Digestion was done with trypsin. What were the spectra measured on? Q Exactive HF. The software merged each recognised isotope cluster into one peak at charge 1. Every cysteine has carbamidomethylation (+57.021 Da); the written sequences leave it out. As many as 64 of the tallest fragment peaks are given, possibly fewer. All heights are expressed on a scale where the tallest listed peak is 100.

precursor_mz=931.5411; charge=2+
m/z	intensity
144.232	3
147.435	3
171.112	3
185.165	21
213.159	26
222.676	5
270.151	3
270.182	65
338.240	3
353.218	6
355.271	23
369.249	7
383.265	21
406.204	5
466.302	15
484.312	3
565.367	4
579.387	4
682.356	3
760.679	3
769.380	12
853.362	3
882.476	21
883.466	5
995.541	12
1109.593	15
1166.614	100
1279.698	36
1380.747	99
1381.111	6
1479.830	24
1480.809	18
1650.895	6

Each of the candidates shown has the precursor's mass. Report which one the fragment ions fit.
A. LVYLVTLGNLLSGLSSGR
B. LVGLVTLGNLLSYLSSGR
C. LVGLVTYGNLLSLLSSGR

It is B, LVGLVTLGNLLSYLSSGR.

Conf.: near certain
Peaks accounted for:
1166.614 y11
1380.747 y13
270.182 b3
1279.698 y12
213.159 b2
355.271 a4
185.165 a2
383.265 b4
1109.593 y10
769.380 y7
369.249 internal VGLV
406.204 y4
565.367 b6-H2O
171.112 internal GL
682.356 y6